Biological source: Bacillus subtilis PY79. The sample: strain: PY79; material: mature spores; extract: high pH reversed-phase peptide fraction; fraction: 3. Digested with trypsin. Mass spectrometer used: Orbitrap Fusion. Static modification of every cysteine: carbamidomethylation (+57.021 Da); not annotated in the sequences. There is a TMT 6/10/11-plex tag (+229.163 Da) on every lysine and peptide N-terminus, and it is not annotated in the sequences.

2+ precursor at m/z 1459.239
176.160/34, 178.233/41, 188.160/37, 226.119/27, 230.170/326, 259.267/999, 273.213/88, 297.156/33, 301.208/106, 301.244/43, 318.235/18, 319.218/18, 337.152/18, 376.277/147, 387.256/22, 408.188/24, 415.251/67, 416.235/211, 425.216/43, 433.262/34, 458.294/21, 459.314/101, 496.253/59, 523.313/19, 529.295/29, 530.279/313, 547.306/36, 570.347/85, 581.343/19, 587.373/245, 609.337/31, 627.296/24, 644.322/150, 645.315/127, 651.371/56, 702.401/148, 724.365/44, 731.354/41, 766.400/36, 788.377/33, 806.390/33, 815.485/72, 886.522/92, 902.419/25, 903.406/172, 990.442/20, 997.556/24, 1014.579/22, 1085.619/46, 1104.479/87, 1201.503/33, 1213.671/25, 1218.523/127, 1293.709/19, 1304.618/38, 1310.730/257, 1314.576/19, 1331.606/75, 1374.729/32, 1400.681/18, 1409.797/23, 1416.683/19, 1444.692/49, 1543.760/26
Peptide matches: {"ANNN(+0.98)SGN(+0.98)SNNLLVPGAAQAIDQM(+15.99)K": 0.35, "ANN(+0.98)NSGN(+0.98)SNNLLVPGAAQAIDQM(+15.99)K": 0.30, "AN(+0.98)NNSGN(+0.98)SNNLLVPGAAQAIDQM(+15.99)K": 0.25}
Source protein: Small, acid-soluble spore protein A (sspA, P04831) | Protein positions: 2-25 | Protein's organism: Bacillus subtilis
Ion assignments (first sequence): 226.119 int PGA | 230.170 tag ion | 273.213 a_1 | 297.156 int PGAA | 301.208 b_1 | 376.277 y_1 | 387.256 a_2 | 415.251 b_2 | 425.216 int PGAAQ | 459.314 y_2-CH4SO | 496.253 int PGAAQA | 523.313 y_2 | 529.295 b_3 | 587.373 y_3-CH4SO | 627.296 b_4-NH3 | 644.322 b_4 | 651.371 y_3 | 702.401 y_4-CH4SO | 731.354 b_5 | 766.400 y_4 | 788.377 b_6 | 815.485 y_5-CH4SO | 886.522 y_6-CH4SO | 903.406 b_7 | 990.442 b_8 | 1014.579 y_7-CH4SO | 1085.619 y_8-CH4SO | 1104.479 b_9 | 1201.503 b_10-NH3 | 1213.671 y_10-CH4SO | 1218.523 b_10 | 1310.730 y_11-CH4SO | 1314.576 b_11-NH3 | 1331.606 b_11 | 1374.729 y_11 | 1409.797 y_12-CH4SO | 1444.692 b_12 | 1543.760 b_13